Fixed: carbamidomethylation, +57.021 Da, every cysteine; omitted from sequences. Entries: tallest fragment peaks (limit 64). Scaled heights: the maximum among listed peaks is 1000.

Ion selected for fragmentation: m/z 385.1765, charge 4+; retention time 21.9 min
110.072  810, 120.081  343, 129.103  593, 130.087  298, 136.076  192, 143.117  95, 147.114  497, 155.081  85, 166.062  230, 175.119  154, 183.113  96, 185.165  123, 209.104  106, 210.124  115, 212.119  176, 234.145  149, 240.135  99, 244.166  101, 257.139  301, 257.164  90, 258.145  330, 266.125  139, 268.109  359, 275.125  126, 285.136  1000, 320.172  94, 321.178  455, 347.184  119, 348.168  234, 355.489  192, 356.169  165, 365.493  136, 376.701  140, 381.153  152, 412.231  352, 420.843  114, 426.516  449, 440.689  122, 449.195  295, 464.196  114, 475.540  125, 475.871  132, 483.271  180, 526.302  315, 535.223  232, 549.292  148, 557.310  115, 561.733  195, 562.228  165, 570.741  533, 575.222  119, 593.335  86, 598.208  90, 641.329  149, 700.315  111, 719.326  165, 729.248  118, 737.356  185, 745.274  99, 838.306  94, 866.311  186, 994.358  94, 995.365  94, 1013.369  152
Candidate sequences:
#1 IFHAGDCGMHHQK - 99%
Mods: only the fixed ones
Formula: C65H96N22O18S2
Precursor error: +3.5 ppm
Matched intensity: 45%
Backbone bonds with an ion: 9 of 12
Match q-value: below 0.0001
Observed mass: 1536.677 Da
Order not shown by the fragments: G5-D6, G8-M9, H11-Q12
Assignments:
147.11 → y1
412.23 → y3
549.29 → y4
737.36 → y6
449.20 → y7^2
535.22 → y9^2
570.74 → y10^2
426.52 → y11^3
475.54 → y12^3
129.10 → y1-H2O
130.09 → y1-NH3
257.16 → y2-H2O
258.15 → y2-NH3
440.69 → y7-NH3^2
561.73 → y10-H2O^2
562.23 → y10-NH3^2
266.13 → int(HAG)
381.15 → int(HAGD)
110.07 → H immonium
120.08 → F immonium
475.87 → y12^3+i

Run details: Protease used: trypsin. The instrument in this experiment was Orbitrap Fusion Lumos; ions were fragmented by HCD.